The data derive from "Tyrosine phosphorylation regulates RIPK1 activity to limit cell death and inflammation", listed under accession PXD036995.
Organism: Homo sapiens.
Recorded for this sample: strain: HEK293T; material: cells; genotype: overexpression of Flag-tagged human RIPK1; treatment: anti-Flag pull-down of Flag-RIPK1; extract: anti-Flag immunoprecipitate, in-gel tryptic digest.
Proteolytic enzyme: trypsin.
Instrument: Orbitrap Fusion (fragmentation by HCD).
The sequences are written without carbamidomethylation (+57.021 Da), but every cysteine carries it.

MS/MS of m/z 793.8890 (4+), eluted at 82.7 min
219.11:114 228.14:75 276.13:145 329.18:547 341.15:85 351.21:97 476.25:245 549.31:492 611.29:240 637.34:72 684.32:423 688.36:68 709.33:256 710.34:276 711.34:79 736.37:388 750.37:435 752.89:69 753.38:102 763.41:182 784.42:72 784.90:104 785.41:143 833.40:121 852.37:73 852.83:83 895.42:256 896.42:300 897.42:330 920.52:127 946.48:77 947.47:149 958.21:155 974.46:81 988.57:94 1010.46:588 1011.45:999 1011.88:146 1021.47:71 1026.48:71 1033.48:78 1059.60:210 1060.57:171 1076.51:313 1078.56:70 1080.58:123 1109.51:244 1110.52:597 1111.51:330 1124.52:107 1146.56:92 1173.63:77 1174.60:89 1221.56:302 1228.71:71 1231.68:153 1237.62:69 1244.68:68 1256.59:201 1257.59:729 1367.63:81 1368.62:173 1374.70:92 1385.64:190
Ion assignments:
750.37  y6
897.42  y7 +M[Oxidation]
1237.62  y10 +NII
736.37  b7
947.47  b9 +PN
1076.51  b10 +E
833.40  y7-CH4SO
1173.63  y10-CH4SO
ID: VVLHDGDPNEPVSDYINANIIM[Oxidation]PEFETK
Est. probability: 90%
Modified residues: oxidation on M22
Calculated mass: 3171.5070 Da
Precursor error: +6.3 ppm
Cleavages seen: 6 of 27
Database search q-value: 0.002
Apparently also in the isolation window: SIQFVDWCPTGFK (2+), giving b3 329.18, b4 476.25, y5 549.31, y7 895.42, y9 1109.51, y10 1256.59